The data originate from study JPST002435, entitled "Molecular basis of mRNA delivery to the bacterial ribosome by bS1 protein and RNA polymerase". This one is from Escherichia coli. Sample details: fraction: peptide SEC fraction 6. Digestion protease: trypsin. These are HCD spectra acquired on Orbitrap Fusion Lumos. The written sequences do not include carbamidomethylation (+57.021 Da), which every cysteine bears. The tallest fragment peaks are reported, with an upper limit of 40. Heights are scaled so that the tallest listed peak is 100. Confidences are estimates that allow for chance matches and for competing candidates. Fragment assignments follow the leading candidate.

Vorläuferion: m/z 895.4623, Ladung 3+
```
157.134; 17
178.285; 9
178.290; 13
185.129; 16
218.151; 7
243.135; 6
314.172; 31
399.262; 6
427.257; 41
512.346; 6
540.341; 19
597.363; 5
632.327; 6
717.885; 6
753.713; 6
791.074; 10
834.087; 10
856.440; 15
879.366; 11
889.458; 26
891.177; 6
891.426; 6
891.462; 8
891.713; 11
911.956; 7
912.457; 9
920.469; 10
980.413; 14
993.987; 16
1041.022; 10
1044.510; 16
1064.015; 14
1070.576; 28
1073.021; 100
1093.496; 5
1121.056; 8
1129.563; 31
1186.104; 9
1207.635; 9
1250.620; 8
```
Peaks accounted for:
a2 157.134
b2 185.129
y2 218.151
int(IE) 243.135
b3 314.172
a4 399.262
b4 427.257
a5 512.346
b5 540.341
b6 597.363
y6 632.327
y13^2 717.885
y22^3 791.074
y23^3 834.087
parent-18^3 889.458
y17-17^2 911.956
y17-17^2 13C 912.457
y17^2 920.469
y18^2 993.987
y20-64^2 1041.022
y19^2 1044.510
y20-18^2 1064.015
y10 1070.576
y20^2 1073.021
y21-17^2 1121.056
y21^2 1129.563
y22^2 1186.104
y11 1207.635
b12 1250.620
Likeliest peptide: AIELLGTM[Oxidation]QGGYNIHPLIDALDDAK (0.99)
PTMs: oxidation on M8 | Formula: C118H190N30O39S | Theoretical neutral mass: 2683.3527 Da | Precursor error: +4.6 ppm | Explained intensity: 83% | Bond coverage: 12 of 24 | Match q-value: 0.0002 | Protein: Aconitate hydratase B (acnB, P36683) | Residues: 86-110 | Organism: Escherichia coli | Residues the ladder does not order: A1-I2, Q9-Y12, N13-I14, P16-D19, A20-D23, A24-K25